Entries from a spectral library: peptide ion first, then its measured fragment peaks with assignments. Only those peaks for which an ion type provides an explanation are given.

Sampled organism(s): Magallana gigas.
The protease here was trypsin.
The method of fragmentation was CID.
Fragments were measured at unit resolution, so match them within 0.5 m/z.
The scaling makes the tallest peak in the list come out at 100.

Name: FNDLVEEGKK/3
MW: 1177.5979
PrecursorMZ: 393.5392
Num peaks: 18
120.01 20 imm(F)
147.17 2 y1
245.17 7 b2-NH3
262.19 14 b2
332.23 5 y3
345.32 20 y6 2+
401.99 7 y7 2+
443.32 2 y4-H2O
459.44 100 y8 2+
461.42 11 y4
462.35 3 y4 iso1
473.23 7 b4-NH3
490.19 14 b4
516.43 93 y9 2+
572.44 11 y5-H2O or b5-NH3
589.32 4 b5
590.39 16 y5
689.48 4 y6
Conf.: almost certain, 99%

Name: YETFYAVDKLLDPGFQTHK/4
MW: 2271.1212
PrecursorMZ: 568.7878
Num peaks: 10
265.22 7 a2
293.12 10 b2
407.94 100 y7 2+
606.95 2 b10-H2O 2+
616.02 2 b10 2+
660.98 77 y17 3+
721.17 29 b12-H2O 2+
730.08 20 b12 2+
814.55 3 y7
866.73 6 y15 2+
Conf.: almost certain, 99%

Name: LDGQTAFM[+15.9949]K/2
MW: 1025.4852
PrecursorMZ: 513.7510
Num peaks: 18
201.16 2 a2
229.16 5 b2
294.17 4 y2
396.27 6 b4-H2O
414.29 3 b4
441.31 11 y3
448.38 8 y8-H2O 2+
487.32 6 a5
495.21 9 y4-NH3
504.72 100 parent-H2O 2+
568.27 3 b6-H2O
613.34 23 y5
614.40 2 y5 iso1
741.46 4 y6
798.42 29 y7
862.42 3 b8-H2O
880.35 3 b8
913.42 9 y8
Conf.: almost certain, 99%